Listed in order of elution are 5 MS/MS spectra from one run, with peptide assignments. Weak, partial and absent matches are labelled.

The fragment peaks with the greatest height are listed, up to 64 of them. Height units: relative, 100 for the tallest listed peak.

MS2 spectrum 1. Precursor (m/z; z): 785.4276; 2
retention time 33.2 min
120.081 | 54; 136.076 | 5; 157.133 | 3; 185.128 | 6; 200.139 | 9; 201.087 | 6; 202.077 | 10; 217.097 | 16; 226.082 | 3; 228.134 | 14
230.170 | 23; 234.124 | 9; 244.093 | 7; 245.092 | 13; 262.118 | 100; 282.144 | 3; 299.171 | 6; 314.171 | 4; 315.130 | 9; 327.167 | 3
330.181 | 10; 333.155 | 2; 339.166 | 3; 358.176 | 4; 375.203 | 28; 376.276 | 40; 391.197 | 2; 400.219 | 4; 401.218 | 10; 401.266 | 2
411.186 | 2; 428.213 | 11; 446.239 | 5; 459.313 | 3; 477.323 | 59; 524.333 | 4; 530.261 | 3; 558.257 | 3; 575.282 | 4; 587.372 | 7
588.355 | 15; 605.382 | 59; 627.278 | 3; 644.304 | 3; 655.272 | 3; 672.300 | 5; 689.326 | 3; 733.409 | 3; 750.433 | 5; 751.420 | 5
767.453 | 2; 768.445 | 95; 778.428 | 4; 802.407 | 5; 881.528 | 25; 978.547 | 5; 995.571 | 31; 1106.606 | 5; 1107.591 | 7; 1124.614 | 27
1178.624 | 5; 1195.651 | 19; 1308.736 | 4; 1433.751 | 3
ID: FNLAENLYQTK(tmt)
Assignment confidence: 0.99
Close rivals: none
Theoretical neutral mass: 1568.8401 Da | Bonds covered: 9 of 10 | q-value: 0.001
Fragment annotation:
120.081 | 54 = Imm-F; 136.076 | 5 = Imm-Y; 157.133 | 3 = int(LA-CO); 185.128 | 6 = int(LA); 200.139 | 9 = int(NL-CO); 201.087 | 6 = int(AE); 202.077 | 10 = ?; 217.097 | 16 = ?; 226.082 | 3 = int(EN-H2O); 228.134 | 14 = int(NL)
230.170 | 23 = cleaved tag; 234.124 | 9 = a2; 244.093 | 7 = int(EN); 245.092 | 13 = b2-NH3; 262.118 | 100 = b2; 282.144 | 3 = ?; 299.171 | 6 = int(NLA); 314.171 | 4 = int(LAE); 315.130 | 9 = int(AEN); 327.167 | 3 = ?
330.181 | 10 = ?; 333.155 | 2 = ?; 339.166 | 3 = ?; 358.176 | 4 = b3-NH3; 375.203 | 28 = b3; 376.276 | 40 = y1; 391.197 | 2 = int(NLY); 400.219 | 4 = ?; 401.218 | 10 = ?; 401.266 | 2 = ?
411.186 | 2 = ?; 428.213 | 11 = int(NLAE); 446.239 | 5 = b4; 459.313 | 3 = y2-H2O; 477.323 | 59 = y2; 524.333 | 4 = ?; 530.261 | 3 = ?; 558.257 | 3 = b5-NH3; 575.282 | 4 = b5; 587.372 | 7 = y3-H2O
588.355 | 15 = y3-NH3; 605.382 | 59 = y3; 627.278 | 3 = ?; 644.304 | 3 = ?; 655.272 | 3 = ?; 672.300 | 5 = b6-NH3; 689.326 | 3 = b6; 733.409 | 3 = ?; 750.433 | 5 = y4-H2O; 751.420 | 5 = y4-NH3
767.453 | 2 = ?; 768.445 | 95 = y4; 778.428 | 4 = ?; 802.407 | 5 = b7; 881.528 | 25 = y5; 978.547 | 5 = y6-NH3; 995.571 | 31 = y6; 1106.606 | 5 = y7-H2O; 1107.591 | 7 = y7-NH3; 1124.614 | 27 = y7
1178.624 | 5 = y8-NH3; 1195.651 | 19 = y8; 1308.736 | 4 = y9; 1433.751 | 3 = ?

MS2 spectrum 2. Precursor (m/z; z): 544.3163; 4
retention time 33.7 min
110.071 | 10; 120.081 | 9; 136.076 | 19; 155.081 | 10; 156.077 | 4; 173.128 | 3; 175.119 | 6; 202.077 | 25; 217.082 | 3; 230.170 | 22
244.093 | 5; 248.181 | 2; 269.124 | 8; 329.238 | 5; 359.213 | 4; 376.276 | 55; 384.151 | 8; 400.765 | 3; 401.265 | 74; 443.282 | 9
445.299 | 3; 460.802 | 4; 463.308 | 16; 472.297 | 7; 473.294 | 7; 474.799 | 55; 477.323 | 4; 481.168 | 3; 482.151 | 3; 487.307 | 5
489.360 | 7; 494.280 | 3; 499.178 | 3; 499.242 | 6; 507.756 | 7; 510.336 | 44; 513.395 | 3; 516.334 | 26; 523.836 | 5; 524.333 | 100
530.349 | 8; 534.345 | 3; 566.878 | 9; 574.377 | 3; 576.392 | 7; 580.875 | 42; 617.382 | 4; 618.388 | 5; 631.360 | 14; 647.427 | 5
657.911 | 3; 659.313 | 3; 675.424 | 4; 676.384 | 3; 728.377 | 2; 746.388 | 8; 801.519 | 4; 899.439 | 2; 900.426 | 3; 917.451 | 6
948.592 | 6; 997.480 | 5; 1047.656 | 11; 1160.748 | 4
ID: no peptide assigned

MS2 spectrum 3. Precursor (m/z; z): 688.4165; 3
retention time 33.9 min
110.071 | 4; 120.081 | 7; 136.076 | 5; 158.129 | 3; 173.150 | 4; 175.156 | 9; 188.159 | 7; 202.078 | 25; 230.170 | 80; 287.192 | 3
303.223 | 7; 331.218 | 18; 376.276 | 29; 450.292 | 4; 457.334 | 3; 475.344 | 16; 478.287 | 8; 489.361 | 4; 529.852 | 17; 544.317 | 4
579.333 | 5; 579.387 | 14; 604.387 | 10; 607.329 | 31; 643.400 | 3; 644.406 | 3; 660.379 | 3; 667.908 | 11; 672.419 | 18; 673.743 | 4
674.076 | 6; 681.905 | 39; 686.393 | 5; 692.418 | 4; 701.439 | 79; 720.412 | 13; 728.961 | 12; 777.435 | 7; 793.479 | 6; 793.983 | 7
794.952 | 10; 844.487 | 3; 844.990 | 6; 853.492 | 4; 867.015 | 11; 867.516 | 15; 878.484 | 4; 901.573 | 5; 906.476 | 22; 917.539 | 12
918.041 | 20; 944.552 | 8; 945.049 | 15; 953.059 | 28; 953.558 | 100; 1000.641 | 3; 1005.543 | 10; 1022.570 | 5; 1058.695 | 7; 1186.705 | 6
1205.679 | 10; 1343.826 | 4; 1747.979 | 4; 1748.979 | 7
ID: (tmt)-TFEIGEVK(tmt)PEVK(tmt)
Assignment confidence: 0.99
Close rivals: none
Theoretical neutral mass: 2062.2283 Da | Bonds covered: 11 of 11 | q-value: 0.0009 | Cleavage: one end was not made by the enzyme
Fragment annotation:
110.071 | 4 = ?; 120.081 | 7 = Imm-F; 136.076 | 5 = ?; 158.129 | 3 = ?; 173.150 | 4 = ?; 175.156 | 9 = ?; 188.159 | 7 = ?; 202.078 | 25 = ?; 230.170 | 80 = cleaved tag; 287.192 | 3 = ?
303.223 | 7 = a1; 331.218 | 18 = b1; 376.276 | 29 = y1; 450.292 | 4 = a2; 457.334 | 3 = y2-H2O; 475.344 | 16 = y2; 478.287 | 8 = b2; 489.361 | 4 = ?; 529.852 | 17 = y5++; 544.317 | 4 = ?
579.333 | 5 = a3; 579.387 | 14 = y6++; 604.387 | 10 = y3; 607.329 | 31 = b3; 643.400 | 3 = int(GEVK(tmt)); 644.406 | 3 = ?; 660.379 | 3 = ?; 667.908 | 11 = ?; 672.419 | 18 = y8++; 673.743 | 4 = ?
674.076 | 6 = ?; 681.905 | 39 = b8++; 686.393 | 5 = ?; 692.418 | 4 = a4; 701.439 | 79 = y4; 720.412 | 13 = b4; 728.961 | 12 = y9++; 777.435 | 7 = b5; 793.479 | 6 = y10++; 793.983 | 7 = y10++ isotope
794.952 | 10 = b10++; 844.487 | 3 = b11++; 844.990 | 6 = b11++ isotope; 853.492 | 4 = ?; 867.015 | 11 = y11++; 867.516 | 15 = y11++ isotope; 878.484 | 4 = a6; 901.573 | 5 = ?; 906.476 | 22 = b6; 917.539 | 12 = ?
918.041 | 20 = ?; 944.552 | 8 = ?; 945.049 | 15 = ?; 953.059 | 28 = ?; 953.558 | 100 = ?; 1000.641 | 3 = ?; 1005.543 | 10 = b7; 1022.570 | 5 = ?; 1058.695 | 7 = y5; 1186.705 | 6 = ?
1205.679 | 10 = ?; 1343.826 | 4 = y8; 1747.979 | 4 = ?; 1748.979 | 7 = ?

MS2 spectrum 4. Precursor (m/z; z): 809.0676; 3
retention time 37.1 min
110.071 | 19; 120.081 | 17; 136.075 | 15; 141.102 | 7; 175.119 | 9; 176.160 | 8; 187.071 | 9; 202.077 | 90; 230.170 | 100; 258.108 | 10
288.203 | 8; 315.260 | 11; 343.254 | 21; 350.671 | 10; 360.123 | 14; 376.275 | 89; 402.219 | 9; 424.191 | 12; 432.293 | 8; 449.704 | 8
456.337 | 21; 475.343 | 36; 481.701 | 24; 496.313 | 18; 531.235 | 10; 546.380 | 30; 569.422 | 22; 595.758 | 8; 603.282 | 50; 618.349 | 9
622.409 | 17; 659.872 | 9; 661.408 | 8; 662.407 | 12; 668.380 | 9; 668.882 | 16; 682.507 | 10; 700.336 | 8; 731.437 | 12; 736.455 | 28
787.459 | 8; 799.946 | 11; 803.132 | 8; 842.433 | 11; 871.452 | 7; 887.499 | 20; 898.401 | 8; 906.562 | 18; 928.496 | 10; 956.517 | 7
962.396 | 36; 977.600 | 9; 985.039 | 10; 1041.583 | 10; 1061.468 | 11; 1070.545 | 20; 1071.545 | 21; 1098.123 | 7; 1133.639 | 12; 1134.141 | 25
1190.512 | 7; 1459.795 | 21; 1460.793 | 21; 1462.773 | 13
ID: (tmt)-EEDPM(ox)DVEAGEAGLNFVK(tmt) as its M+1 isotope
Assignment confidence: 0.90
Close rivals: none
Theoretical neutral mass: 2423.1932 Da | Bonds covered: 11 of 17 | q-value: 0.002
Fragment annotation:
110.071 | 19 = ?; 120.081 | 17 = Imm-F; 136.075 | 15 = ?; 141.102 | 7 = ?; 175.119 | 9 = ?; 176.160 | 8 = ?; 187.071 | 9 = ?; 202.077 | 90 = ?; 230.170 | 100 = cleaved tag; 258.108 | 10 = int(EAG)
288.203 | 8 = ?; 315.260 | 11 = ?; 343.254 | 21 = ?; 350.671 | 10 = ?; 360.123 | 14 = int(DPM(ox)); 376.275 | 89 = y1; 402.219 | 9 = ?; 424.191 | 12 = ?; 432.293 | 8 = ?; 449.704 | 8 = ?
456.337 | 21 = ?; 475.343 | 36 = y2; 481.701 | 24 = ?; 496.313 | 18 = ?; 531.235 | 10 = ?; 546.380 | 30 = ?; 569.422 | 22 = ?; 595.758 | 8 = ?; 603.282 | 50 = b3; 618.349 | 9 = ?
622.409 | 17 = y3; 659.872 | 9 = ?; 661.408 | 8 = ?; 662.407 | 12 = ?; 668.380 | 9 = ?; 668.882 | 16 = ?; 682.507 | 10 = ?; 700.336 | 8 = b4; 731.437 | 12 = ?; 736.455 | 28 = y4
787.459 | 8 = ?; 799.946 | 11 = ?; 803.132 | 8 = ?; 842.433 | 11 = ?; 871.452 | 7 = ?; 887.499 | 20 = ?; 898.401 | 8 = b6-CH4SO; 906.562 | 18 = y6; 928.496 | 10 = ?; 956.517 | 7 = ?
962.396 | 36 = b6; 977.600 | 9 = y7; 985.039 | 10 = ?; 1041.583 | 10 = ?; 1061.468 | 11 = b7; 1070.545 | 20 = ?; 1071.545 | 21 = ?; 1098.123 | 7 = ?; 1133.639 | 12 = ?; 1134.141 | 25 = ?
1190.512 | 7 = b8; 1459.795 | 21 = ?; 1460.793 | 21 = ?; 1462.773 | 13 = ?

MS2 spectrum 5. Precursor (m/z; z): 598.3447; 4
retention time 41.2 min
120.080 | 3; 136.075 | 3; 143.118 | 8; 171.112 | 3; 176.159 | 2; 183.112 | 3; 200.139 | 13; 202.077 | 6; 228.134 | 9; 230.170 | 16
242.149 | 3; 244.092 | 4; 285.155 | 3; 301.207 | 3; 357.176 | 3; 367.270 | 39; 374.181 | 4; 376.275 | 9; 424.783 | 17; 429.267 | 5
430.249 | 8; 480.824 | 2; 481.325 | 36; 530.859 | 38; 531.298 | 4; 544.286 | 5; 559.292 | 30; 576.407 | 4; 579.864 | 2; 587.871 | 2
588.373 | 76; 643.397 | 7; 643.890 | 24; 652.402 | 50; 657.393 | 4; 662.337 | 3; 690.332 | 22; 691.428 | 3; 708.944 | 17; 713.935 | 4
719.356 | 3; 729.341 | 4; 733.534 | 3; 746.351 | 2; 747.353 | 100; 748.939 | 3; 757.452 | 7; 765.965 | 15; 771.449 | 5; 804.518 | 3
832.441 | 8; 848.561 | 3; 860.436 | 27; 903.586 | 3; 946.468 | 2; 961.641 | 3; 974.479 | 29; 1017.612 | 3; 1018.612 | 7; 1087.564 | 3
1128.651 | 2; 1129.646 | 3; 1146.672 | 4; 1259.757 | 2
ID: (tmt)-AQ(deam)EMGINLQDVLDK(tmt)K(tmt)
Assignment confidence: 0.98
Close rivals: none
Theoretical neutral mass: 2389.3495 Da | Bonds covered: 14 of 14 | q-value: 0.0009
Fragment annotation:
120.080 | 3 = ?; 136.075 | 3 = ?; 143.118 | 8 = int(GI-CO); 171.112 | 3 = int(GI); 176.159 | 2 = ?; 183.112 | 3 = ?; 200.139 | 13 = int(IN-CO); 202.077 | 6 = ?; 228.134 | 9 = int(IN); 230.170 | 16 = cleaved tag
242.149 | 3 = int(LQ); 244.092 | 4 = int(QD); 285.155 | 3 = int(GIN); 301.207 | 3 = b1; 357.176 | 3 = int(LQD); 367.270 | 39 = y2++; 374.181 | 4 = ?; 376.275 | 9 = y1; 424.783 | 17 = y3++; 429.267 | 5 = ?
430.249 | 8 = b2; 480.824 | 2 = ?; 481.325 | 36 = y4++; 530.859 | 38 = y5++; 531.298 | 4 = a3; 544.286 | 5 = ?; 559.292 | 30 = b3; 576.407 | 4 = ?; 579.864 | 2 = y6-NH3++; 587.871 | 2 = ?
588.373 | 76 = y6++; 643.397 | 7 = y7-H2O++; 643.890 | 24 = y7-NH3++; 652.402 | 50 = y7++; 657.393 | 4 = ?; 662.337 | 3 = a4; 690.332 | 22 = b4; 691.428 | 3 = ?; 708.944 | 17 = y8++; 713.935 | 4 = ?
719.356 | 3 = a5; 729.341 | 4 = b5-H2O; 733.534 | 3 = y2; 746.351 | 2 = ?; 747.353 | 100 = b5; 748.939 | 3 = ?; 757.452 | 7 = y9-NH3++; 765.965 | 15 = y9++; 771.449 | 5 = ?; 804.518 | 3 = ?
832.441 | 8 = a6; 848.561 | 3 = y3; 860.436 | 27 = b6; 903.586 | 3 = ?; 946.468 | 2 = ?; 961.641 | 3 = y4; 974.479 | 29 = b7; 1017.612 | 3 = ?; 1018.612 | 7 = ?; 1087.564 | 3 = b8
1128.651 | 2 = ?; 1129.646 | 3 = ?; 1146.672 | 4 = ?; 1259.757 | 2 = ?

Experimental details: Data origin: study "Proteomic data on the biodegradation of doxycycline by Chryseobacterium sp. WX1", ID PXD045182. Sample organism: Chryseobacterium sp. P567. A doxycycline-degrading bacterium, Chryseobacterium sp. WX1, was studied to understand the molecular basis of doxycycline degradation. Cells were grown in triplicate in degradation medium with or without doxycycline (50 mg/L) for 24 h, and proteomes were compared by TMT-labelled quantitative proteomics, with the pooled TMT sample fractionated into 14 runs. The sample: strain: WX1; material: cells; time: 24 h; medium: doxycycline degradation medium. Digestion was done with trypsin. Measured on Orbitrap Exploris 480 (HCD).